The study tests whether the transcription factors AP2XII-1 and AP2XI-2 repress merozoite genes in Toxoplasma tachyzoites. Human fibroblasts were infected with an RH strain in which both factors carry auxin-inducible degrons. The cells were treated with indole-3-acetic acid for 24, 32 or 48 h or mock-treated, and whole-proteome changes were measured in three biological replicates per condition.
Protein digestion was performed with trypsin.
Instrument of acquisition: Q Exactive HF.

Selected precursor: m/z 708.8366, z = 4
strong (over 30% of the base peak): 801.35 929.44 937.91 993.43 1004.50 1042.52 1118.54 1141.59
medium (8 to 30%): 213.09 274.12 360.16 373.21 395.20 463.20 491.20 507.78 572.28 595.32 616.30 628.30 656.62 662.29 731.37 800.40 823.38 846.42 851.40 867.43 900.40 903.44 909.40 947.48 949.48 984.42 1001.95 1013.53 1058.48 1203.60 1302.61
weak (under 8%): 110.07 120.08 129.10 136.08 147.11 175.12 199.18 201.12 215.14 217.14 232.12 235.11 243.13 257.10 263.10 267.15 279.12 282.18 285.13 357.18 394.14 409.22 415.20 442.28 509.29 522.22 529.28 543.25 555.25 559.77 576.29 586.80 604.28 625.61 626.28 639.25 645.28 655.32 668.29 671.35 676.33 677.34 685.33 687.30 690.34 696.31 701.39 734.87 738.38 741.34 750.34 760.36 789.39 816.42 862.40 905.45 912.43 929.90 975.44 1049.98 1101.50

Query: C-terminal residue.
Residue: arginine (R).

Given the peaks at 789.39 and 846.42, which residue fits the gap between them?
They sit 57.03 apart, and that matches glycine (G) (residue mass 57.02).

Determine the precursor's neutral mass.
It comes to 2831.317 Da, via (m/z − 1.00728) × 4.

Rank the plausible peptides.
1. IIPDFMIQGGDFENHNGTGGHSIYGR (99%)

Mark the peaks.
y1 175.12
y3 395.20
y5 595.32
y7 789.39
y8 846.42
y9 947.48
y10 1004.50
y11 1118.54
y11++ 559.77
y12++ 628.30
y13++ 685.33
y15++ 823.38
y17++ 909.40
y18++ 937.91
y18+++ 625.61
y19++ 1001.95
y19+++ 668.29
y20++ 1058.48
y8-NH3++ 415.20
y11-NH3 1101.50
y14-NH3++ 741.34
y17-H2O++ 900.40
y19-NH3++ 993.43
y20-NH3++ 1049.98
a2 199.18
int. PDF 360.16
int. DFM 394.14
int. PDFM 491.20
int. PDFMI 604.28
imm(H) 110.07
imm(F) 120.08
imm(Y) 136.08